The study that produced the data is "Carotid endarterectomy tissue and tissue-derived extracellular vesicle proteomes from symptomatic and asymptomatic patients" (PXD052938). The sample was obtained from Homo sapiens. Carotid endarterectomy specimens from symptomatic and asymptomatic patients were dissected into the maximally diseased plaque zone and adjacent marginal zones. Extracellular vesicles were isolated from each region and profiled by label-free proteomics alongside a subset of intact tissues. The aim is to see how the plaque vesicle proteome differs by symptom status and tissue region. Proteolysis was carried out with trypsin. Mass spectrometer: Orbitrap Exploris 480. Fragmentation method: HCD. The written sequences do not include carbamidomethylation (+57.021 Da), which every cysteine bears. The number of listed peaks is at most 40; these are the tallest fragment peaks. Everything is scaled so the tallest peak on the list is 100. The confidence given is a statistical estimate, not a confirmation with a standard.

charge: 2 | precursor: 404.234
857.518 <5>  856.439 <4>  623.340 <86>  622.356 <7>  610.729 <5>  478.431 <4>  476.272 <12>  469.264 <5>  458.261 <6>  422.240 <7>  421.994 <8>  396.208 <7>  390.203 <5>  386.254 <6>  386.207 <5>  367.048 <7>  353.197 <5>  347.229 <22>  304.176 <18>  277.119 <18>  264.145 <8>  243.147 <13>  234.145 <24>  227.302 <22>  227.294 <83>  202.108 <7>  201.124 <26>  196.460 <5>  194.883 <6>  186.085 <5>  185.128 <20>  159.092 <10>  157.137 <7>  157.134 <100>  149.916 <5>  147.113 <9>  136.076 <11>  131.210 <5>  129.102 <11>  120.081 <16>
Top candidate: AIFELSK
Conf.: 50%
Close rivals: ALFEISK (prob. 50%)
Observed mass: 806.453 Da
Interpreted peaks for the leading candidate: 120.081: imm. F | 129.102: y1-H2O | 147.113: y1 | 157.134: a2 | 185.128: b2 | 201.124: int(LS) | 234.145: y2 | 277.119: int(FE) | 347.229: y3 | 390.203: int(IFE) | 458.261: y4-H2O | 476.272: y4 | 623.340: y5